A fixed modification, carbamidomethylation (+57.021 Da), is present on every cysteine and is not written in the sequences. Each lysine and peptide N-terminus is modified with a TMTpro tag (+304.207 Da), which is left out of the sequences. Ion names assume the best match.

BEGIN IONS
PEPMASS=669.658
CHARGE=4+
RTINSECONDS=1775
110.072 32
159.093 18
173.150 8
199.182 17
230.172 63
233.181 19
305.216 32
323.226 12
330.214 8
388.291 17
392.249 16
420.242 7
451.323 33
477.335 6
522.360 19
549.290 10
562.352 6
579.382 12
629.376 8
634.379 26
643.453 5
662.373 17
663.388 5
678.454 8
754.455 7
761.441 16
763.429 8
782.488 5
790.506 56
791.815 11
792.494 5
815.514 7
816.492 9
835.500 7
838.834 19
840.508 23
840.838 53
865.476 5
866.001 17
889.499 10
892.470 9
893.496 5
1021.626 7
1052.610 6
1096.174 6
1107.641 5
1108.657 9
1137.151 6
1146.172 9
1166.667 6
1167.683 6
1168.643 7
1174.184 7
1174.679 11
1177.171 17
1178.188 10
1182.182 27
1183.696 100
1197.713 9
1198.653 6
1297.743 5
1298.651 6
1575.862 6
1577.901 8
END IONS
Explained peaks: 790.506 y(4); 1021.626 y(9)++; 392.249 b(1); 634.379 b(3); 763.429 b(4); 892.470 b(5); 629.376 b(8)+++; 477.335 a(2); 305.216 tag ion
Peptide call: SIEEEKEKPKLE [0.90]
Modifications: only the fixed ones; Chemical formula: C95[13C]28H207N19[15N]8O36; Calculated mass: 2674.5899 Da; Share of listed intensity explained: 17%; Bond coverage: 5 of 11; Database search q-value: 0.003; Protein: Androgen-induced gene 1 protein (Aig1, Q9D8B1); Position in protein: 227-238; Residues the ladder does not order: I2-E3, K6-K8, P9-E12

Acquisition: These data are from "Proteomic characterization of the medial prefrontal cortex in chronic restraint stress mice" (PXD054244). The sample derives from Mus musculus. Sample details: material: medial prefrontal cortex. The enzyme used for digestion was trypsin. The mass spectrometer used for acquisition was Orbitrap Fusion Lumos.